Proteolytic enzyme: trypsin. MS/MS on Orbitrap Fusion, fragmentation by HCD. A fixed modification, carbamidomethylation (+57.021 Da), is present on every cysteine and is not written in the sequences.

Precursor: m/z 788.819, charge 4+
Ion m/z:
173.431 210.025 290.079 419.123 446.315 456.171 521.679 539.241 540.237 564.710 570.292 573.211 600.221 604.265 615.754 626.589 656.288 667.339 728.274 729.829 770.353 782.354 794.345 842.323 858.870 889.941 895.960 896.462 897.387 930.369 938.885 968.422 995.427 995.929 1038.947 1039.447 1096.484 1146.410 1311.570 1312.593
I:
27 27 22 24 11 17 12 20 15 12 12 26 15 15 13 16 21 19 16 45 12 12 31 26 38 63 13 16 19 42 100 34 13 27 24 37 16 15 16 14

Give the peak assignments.
539.241 y4 | 667.339 y5 +K | 782.354 y6 +D | 897.387 y7 +D | 968.422 y8 +A | 1096.484 y9 +Q | 1311.570 y11 +SQ | 656.288 y11^2 | 729.829 y12^2 +F | 794.345 y13^2 +E | 858.870 y14^2 +E | 938.885 y15^2 +C | 995.427 y16^2 +I | 1038.947 y17^2 +S | 600.221 b5 | 728.274 b6 +Q | 842.323 b7 +N | 540.237 y9-NH3^2 | 604.265 y10-NH3^2 | 930.369 y15-NH3^2 | 456.171 b8-H2O^2 | 1146.410 b10-NH3 | 573.211 b10-H2O^2 | 290.079 internal-CE | 419.123 internal-CEE | 995.929 y16^2 iso1 | 1039.447 y17^2 iso1

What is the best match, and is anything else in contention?
STCHNQNSM(+15.99)SICEEFSQQADDKGCFR
P(correct): 0.99

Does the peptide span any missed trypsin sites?
1, after K22.